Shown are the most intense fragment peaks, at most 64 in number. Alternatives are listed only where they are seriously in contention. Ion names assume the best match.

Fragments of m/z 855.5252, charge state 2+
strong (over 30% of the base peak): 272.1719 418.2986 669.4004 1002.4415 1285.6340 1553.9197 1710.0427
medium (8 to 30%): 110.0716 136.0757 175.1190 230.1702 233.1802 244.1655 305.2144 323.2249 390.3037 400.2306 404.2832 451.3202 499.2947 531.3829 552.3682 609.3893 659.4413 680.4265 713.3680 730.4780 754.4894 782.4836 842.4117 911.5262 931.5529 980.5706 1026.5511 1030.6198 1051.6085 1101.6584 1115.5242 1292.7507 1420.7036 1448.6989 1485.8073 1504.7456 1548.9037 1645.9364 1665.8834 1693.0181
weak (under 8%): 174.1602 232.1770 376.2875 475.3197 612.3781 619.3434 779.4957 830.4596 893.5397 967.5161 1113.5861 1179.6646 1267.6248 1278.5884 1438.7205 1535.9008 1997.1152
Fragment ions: 305.2144 [tag ion] | 390.3037 [a1] | 418.2986 [b1] | 451.3202 [y1] | 531.3829 [b2] | 552.3682 [y2] | 609.3893 [y3] | 659.4413 [b3] | 680.4265 [y4] | 730.4780 [b4] | 779.4957 [y5] | 893.5397 [y6] | 931.5529 [b6] | 980.5706 [y7] | 1030.6198 [b7] | 1051.6085 [y8] | 1101.6584 [b8] | 1179.6646 [y9] | 1292.7507 [y10] | 1710.0427 [prec]
Leading candidate: (+304.21)-ILQASNVAGTK(+304.21)
ID confidence: confident
Modifications: a TMTpro tag on the N-terminus and a TMTpro tag on K11; Chemical formula: C63[13C]14H134N16[15N]4O22; Theoretical neutral mass: 1709.0333 Da; Explained intensity: 37%; Bonds covered: 10 of 10; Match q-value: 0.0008; Protein: Titin (TTN, A0A9F5I8Y1); Location: 22991-23001; Protein's organism: Python bivittatus

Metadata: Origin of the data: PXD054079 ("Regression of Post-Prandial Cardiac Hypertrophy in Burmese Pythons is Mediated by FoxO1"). The sample was obtained from Python bivittatus. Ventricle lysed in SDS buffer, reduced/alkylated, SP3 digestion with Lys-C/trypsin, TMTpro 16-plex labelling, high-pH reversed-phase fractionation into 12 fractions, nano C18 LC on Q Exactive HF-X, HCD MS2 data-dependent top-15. Sample conditions: material: heart ventricle tissue; mixed: pooled feeding timepoints (TMT multiplex). Digestion was done with trypsin. Analysis was carried out on Q Exactive HF-X. Where isotope peaks gave a fragment's charge, it was converted to its singly charged m/z.